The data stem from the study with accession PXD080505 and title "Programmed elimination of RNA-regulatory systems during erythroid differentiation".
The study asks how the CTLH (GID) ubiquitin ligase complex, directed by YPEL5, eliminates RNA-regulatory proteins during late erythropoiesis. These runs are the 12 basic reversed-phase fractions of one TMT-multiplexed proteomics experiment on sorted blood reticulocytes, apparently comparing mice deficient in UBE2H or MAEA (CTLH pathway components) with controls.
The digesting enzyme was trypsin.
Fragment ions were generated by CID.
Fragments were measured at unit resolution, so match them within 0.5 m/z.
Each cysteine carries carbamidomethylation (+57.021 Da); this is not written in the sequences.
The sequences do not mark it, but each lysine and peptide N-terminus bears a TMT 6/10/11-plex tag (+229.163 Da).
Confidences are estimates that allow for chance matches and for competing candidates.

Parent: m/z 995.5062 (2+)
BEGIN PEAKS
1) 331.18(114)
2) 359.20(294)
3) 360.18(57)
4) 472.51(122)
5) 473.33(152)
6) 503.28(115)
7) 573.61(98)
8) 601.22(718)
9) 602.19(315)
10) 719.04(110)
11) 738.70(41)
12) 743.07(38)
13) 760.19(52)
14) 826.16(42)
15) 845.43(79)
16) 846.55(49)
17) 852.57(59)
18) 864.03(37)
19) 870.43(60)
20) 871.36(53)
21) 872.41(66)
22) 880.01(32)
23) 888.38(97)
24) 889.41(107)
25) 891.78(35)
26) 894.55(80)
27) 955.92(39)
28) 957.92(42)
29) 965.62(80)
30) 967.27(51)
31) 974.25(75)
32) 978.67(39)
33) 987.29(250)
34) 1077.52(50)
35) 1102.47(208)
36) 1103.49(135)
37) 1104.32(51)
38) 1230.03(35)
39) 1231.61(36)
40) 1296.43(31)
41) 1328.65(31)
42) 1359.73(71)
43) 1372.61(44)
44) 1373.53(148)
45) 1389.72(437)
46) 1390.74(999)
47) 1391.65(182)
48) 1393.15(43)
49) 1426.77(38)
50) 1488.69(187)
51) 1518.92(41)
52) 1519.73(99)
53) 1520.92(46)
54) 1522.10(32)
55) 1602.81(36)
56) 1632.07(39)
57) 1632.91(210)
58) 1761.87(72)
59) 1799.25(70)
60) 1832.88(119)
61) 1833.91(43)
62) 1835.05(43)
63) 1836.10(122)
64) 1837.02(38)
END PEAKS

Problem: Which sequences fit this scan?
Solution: ELEPFQEQQENTIR
Assignment confidence: 99%
Also possible: none found

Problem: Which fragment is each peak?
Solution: 503.28: y4, 888.38: y7, 1389.72: y11, 359.20: b1, 472.51: b2, 601.22: b3, 845.43: b5, 1102.47: b7, 870.43: y7-H2O, 1372.61: y11-NH3, 331.18: a1, 573.61: y9++ or a3, 360.18: b1 M+1, 602.19: b3 M+1, 846.55: b5 M+1, 1103.49: b7 M+1

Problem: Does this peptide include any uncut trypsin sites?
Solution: No, none.

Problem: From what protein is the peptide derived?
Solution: Tumor necrosis factor receptor superfamily member 14 (Tnfrsf14, Q80WM9, Mus musculus), residues 244 to 257.

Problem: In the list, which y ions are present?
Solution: y4, y7 and y11.